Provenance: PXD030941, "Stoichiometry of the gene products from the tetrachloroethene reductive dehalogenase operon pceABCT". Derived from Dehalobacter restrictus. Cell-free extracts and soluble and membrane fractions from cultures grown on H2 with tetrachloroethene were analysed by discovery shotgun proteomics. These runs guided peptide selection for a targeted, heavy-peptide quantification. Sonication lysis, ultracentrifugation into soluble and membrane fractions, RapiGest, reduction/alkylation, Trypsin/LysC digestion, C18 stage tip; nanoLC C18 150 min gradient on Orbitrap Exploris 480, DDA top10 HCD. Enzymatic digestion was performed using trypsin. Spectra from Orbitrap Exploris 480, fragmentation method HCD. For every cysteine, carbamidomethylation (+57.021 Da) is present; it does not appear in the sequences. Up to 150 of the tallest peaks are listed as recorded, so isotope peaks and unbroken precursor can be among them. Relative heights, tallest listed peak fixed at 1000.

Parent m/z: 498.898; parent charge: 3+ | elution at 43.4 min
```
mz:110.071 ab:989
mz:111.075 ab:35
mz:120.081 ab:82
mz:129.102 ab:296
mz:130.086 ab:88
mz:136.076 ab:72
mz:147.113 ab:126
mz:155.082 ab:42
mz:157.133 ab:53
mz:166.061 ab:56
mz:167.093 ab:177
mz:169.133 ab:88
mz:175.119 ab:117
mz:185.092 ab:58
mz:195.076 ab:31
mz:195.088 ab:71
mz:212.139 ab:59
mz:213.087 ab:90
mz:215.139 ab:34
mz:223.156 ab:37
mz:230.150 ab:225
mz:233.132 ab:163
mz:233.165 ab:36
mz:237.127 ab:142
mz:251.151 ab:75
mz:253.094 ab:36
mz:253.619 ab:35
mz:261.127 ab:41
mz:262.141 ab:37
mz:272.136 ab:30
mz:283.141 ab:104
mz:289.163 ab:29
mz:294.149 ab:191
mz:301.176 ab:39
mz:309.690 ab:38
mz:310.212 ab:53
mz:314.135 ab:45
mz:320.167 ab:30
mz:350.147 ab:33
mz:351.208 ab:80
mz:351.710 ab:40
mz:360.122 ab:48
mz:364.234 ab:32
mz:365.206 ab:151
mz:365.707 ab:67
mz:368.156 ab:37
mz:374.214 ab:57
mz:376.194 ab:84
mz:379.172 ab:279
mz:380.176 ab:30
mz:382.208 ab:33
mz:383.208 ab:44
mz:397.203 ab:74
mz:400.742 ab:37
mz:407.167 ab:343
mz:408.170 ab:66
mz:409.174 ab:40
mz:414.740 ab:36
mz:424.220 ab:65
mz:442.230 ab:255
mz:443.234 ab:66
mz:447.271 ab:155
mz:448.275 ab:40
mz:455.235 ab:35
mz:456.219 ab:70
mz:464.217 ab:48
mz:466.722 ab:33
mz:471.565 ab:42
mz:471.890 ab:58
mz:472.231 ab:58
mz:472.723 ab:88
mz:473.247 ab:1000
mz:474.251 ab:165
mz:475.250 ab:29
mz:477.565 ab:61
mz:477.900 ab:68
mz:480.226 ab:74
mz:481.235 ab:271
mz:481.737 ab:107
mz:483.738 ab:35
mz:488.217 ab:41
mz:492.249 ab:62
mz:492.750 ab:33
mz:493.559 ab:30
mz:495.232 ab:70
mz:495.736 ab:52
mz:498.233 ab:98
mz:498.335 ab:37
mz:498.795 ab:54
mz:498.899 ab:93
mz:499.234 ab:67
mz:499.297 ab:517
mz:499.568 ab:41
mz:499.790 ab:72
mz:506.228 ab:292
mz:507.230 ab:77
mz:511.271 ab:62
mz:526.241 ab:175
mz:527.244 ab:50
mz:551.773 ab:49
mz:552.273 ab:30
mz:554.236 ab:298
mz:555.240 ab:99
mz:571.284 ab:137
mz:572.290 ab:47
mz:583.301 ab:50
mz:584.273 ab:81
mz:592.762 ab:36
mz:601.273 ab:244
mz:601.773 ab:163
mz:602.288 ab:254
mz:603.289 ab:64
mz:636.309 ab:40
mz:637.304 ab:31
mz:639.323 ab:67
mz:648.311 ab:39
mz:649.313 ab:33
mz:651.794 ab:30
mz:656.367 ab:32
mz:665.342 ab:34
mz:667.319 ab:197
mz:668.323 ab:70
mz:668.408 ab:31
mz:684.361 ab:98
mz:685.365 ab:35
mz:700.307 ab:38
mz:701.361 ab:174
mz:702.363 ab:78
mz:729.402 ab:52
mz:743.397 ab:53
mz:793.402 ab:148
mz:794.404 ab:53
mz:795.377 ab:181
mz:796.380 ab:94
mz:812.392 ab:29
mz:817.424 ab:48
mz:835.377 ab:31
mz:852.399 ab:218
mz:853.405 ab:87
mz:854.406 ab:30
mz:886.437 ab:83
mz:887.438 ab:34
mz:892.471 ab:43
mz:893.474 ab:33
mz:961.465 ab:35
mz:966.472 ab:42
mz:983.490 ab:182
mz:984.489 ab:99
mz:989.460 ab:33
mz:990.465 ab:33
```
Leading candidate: [Gln->pyro-Glu]-QTGHFLQGHPDM[Oxidation]K - confident
PTMs: cyclisation to pyroglutamate on the N-terminus and oxidation on M12
Elemental formula: C65H95N19O20S
Calculated mass: 1493.6721 Da
Explained intensity: 44%
Bonds covered: 9 of 12
Protein's organism: Dehalobacter restrictus
Precursor neutral mass: 1493.672 Da
Interpreted peaks:
* 147.113 = y1
* 294.149 = y2
* 506.228 = y4
* 253.619 = y4(2+)
* 700.307 = y6
* 213.087 = b2
* 407.167 = b4
* 554.236 = b5
* 667.319 = b6
* 795.377 = b7
* 852.399 = b8
* 989.460 = b9
* 495.232 = b9(2+)
* 601.273 = b11(2+)
* 129.102 = y1-H2O
* 130.086 = y1-NH3
* 230.150 = y2-CH4SO
* 442.230 = y4-CH4SO
* 488.217 = y4-H2O
* 636.309 = y6-CH4SO
* 195.076 = b2-H2O
* 835.377 = b8-NH3
* 592.762 = b11-NH3(2+)
* 185.092 = a2
* 379.172 = a4
* 526.241 = a5
* 639.323 = a6
* 961.465 = a9
* 477.565 = precursor-CH4SO(3+)
* 498.899 = precursor(3+)
* 350.147 = int(HPD)
* 360.122 = int(PDM[Oxidation])
* 110.071 = immonium H
* 120.081 = immonium F
* 111.075 = immonium H 13C
* 380.176 = a4 13C
* 408.170 = b4 13C
* 443.234 = y4-CH4SO 13C
* 477.900 = precursor-CH4SO(3+) 13C
* 495.736 = b9(2+) 13C
* 499.234 = precursor(3+) 13C
* 499.568 = precursor(3+) 13C2
* 507.230 = y4 13C
* 527.244 = a5 13C
* 555.240 = b5 13C
* 601.773 = b11(2+) 13C
* 668.323 = b6 13C
* 796.380 = b7 13C
* 853.405 = b8 13C
* 854.406 = b8 13C2
* 990.465 = b9 13C
Likely co-fragmented peptide: M[Oxidation]IIHPGQVEPSNR, 3+, precursor 498.59. Ions: y1 175.119, b2 261.127, y2 289.163, y3 376.194, y4 473.247, b4 511.271, y5 602.288, b6 665.342, y6 701.361, b7 793.402, y8 886.437, b8 892.471, y9 983.490